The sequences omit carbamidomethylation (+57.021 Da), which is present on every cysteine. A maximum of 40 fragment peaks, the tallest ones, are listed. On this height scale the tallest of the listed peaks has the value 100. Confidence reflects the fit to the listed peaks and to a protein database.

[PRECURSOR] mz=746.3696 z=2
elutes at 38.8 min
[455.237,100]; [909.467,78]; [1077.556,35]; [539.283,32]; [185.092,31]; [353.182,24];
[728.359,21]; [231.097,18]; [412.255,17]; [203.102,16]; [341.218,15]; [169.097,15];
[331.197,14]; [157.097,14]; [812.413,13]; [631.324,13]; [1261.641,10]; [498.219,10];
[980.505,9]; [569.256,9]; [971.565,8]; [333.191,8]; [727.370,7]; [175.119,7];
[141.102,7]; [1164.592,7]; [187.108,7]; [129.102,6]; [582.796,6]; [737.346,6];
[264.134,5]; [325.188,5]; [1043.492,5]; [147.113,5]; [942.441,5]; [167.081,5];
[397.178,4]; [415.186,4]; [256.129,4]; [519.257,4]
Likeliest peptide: TEPSPAPPTSDAPPK
Reliability: near certain
Modifications: none | Theoretical neutral mass: 1490.7253 Da | Mass error: -0.4 ppm | Cleavages seen: 9 of 14 | Protein match: glycogenin glucosyltransferase (GEV33_004062, A0A8J6HH77) | Taxon: Tenebrio molitor | Neutral mass: 1490.725 Da
Labelled peaks: 129.102 y1-H2O | 141.102 int. PA-CO | 147.113 y1 | 157.097 int. PS-CO | 167.081 int. PS-H2O | 169.097 int. PA | 185.092 int. PS | 203.102 a2 | 231.097 b2 | 256.129 int. SPA | 341.218 y3 | 353.182 int. PSPA | 412.255 y4 | 415.186 b4 | 455.237 y9(2+) | 498.219 int. PPTSD | 539.283 y11(2+) | 569.256 int. PPTSDA | 582.796 y12(2+) | 631.324 y13(2+) | 812.413 y8 | 909.467 y9 | 980.505 y10 | 1077.556 y11 | 1164.592 y12 | 1261.641 y13

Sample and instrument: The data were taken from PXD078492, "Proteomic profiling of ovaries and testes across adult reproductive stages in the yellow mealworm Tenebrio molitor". The sample is from Tenebrio molitor. Recorded for this sample: material: ovary; time: 1 days post-eclosion. Proteins were digested with trypsin. Acquired on Q Exactive HF with HCD.